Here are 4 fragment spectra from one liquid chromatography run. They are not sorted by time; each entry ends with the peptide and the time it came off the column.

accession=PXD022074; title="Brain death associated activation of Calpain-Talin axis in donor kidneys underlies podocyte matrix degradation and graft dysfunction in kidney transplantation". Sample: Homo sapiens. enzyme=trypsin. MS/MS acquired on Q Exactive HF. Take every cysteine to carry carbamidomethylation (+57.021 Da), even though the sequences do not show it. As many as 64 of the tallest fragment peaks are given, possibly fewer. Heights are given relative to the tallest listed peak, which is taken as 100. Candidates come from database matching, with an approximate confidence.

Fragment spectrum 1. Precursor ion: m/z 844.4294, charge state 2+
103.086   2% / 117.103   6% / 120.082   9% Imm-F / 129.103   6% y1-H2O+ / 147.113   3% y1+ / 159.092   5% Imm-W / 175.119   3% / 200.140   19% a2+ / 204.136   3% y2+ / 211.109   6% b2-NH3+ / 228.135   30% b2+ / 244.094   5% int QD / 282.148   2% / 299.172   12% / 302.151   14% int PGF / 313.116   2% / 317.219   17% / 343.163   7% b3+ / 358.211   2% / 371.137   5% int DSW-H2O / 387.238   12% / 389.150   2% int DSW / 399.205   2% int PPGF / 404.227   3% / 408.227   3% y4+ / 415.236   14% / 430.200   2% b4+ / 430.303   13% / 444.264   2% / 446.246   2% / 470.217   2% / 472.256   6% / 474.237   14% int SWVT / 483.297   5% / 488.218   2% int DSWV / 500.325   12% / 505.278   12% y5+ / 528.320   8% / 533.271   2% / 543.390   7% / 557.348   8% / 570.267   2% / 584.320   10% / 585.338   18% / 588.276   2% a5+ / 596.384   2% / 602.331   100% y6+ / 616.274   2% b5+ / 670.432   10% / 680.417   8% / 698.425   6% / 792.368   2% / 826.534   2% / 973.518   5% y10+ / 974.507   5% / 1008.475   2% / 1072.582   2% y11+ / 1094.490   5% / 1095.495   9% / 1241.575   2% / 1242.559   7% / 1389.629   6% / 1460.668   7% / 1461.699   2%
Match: VQDSWVTNGVPPGFGK
How sure: 99%
Probable second peptide in the scan: NIAFFSTNCVEGTAR (2+), giving 175.12 y1+ | 299.17 b3+ | 404.23 y4+ | 533.27 y5+ | 792.37 y7+ | 1094.49 y10+
Eluted at 53.8 min

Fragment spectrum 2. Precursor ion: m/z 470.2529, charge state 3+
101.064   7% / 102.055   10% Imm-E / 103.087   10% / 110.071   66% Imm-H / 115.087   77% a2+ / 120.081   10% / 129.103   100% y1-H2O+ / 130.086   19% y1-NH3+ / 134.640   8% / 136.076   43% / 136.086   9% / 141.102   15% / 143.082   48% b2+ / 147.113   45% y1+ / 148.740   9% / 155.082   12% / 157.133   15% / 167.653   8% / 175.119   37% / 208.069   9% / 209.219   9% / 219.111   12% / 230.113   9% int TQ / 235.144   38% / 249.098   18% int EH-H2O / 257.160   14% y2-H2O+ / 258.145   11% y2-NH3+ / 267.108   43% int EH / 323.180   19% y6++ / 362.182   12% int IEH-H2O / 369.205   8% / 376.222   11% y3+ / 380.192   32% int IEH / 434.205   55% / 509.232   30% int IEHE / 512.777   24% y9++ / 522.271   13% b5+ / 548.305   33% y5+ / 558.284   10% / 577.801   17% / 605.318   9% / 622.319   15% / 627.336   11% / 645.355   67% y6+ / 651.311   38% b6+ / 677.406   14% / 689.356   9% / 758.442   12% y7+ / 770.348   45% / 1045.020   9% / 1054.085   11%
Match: AAIEHELPTATQK
How sure: 99%
Eluted at 30.7 min

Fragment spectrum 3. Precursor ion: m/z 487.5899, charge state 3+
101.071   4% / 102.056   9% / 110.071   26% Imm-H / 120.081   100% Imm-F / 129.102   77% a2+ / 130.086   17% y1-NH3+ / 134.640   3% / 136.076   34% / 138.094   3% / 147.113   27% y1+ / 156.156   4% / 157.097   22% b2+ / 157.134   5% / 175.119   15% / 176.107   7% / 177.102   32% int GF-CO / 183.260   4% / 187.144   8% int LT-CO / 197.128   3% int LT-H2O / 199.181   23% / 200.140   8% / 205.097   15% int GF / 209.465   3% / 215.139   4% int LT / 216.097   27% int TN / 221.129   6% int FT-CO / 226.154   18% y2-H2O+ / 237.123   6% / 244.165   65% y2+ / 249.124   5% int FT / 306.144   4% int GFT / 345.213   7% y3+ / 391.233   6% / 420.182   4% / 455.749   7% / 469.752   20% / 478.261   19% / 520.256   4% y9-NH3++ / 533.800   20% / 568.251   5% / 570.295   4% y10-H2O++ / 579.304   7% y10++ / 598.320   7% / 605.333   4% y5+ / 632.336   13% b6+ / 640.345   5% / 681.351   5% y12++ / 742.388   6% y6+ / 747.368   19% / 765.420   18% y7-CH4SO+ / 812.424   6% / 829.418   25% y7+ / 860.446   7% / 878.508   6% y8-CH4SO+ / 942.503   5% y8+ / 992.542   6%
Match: VGFTNISHM(ox)LTPK
How sure: 99%
Eluted at 40.5 min

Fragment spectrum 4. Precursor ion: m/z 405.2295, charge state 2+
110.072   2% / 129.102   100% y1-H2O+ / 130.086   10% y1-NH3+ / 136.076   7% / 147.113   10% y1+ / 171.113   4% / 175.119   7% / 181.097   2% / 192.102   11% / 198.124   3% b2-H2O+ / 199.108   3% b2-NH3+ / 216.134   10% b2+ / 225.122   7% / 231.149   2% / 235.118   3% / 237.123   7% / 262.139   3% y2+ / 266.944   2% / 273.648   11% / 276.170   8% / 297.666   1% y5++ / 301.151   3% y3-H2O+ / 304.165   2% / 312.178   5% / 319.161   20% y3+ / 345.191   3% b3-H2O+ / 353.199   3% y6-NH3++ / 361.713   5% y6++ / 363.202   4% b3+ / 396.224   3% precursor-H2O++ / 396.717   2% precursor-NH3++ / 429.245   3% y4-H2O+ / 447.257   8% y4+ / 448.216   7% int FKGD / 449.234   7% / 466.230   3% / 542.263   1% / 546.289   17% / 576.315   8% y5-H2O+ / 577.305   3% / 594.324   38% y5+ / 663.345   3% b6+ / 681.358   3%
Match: SKFKGDK
How sure: 99%
Eluted at 17.5 min